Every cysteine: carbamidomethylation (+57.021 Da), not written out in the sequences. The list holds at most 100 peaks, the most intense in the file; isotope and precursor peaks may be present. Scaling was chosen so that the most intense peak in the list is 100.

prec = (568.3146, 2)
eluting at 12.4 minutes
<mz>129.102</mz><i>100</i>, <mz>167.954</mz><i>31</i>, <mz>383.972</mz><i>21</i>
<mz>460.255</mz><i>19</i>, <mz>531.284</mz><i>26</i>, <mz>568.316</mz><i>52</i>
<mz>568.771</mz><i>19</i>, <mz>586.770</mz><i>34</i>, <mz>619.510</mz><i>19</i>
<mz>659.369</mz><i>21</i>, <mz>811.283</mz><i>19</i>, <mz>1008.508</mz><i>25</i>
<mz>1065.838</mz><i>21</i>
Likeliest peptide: KSFNKAPTSR - uncertain
Precursor neutral mass: 1134.615 Da
Labelled peaks: y_4 = 460.255, y_5 = 531.284, precursor++ = 568.316

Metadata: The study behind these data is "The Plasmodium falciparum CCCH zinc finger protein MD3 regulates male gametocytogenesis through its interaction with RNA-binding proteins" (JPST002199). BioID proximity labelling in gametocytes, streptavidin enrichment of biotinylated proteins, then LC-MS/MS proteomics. Sample conditions: organism: Plasmodium falciparum. The proteins were cleaved with trypsin. The fragments were produced by HCD.